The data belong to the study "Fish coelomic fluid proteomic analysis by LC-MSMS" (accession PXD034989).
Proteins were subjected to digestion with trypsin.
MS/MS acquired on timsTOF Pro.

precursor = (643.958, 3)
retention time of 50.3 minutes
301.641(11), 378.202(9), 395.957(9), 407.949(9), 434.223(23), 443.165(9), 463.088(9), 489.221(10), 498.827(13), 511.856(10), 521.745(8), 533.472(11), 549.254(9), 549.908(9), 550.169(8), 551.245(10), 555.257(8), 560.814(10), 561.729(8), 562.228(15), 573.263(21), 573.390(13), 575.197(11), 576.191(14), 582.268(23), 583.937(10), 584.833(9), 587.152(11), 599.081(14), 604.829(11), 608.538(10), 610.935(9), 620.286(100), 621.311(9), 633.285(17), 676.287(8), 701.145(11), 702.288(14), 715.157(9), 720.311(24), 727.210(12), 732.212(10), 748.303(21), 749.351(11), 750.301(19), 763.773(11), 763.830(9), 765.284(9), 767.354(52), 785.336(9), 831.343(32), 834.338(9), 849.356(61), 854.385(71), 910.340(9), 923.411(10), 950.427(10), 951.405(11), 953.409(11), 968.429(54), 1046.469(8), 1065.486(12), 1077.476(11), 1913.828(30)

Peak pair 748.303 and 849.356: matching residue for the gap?
Taking the difference yields 101.053, in agreement with threonine (T), residue mass 101.048.

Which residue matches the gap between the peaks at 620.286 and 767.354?
They sit 147.068 apart, and that matches phenylalanine (F) (residue mass 147.068).

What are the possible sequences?
GKC[+57.0215]DTWTINSFADGETK [99%]

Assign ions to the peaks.
y6 at 620.29; y8 at 854.39; b7 at 849.36; y9 at 968.43; y7 at 767.35; b7-H2O at 831.34; a6 at 720.31; y4 at 434.22; b6 at 748.30; b5 at 562.23; y6-H2O++ at 301.64; y7-H2O at 749.35; y9-NH3 at 951.41; y9-H2O at 950.43; y5 at 549.25; b4-H2O at 443.17

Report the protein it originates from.
Transferrin (TF2, B9U455, Salmo trutta), residues 312 to 328; the same sequence is also encoded elsewhere (other genes: 2).

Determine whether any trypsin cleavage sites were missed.
1 altogether: after K2.

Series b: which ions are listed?
b5, b6 and b7.

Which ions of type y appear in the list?
y4, y5, y6, y7, y8 and y9.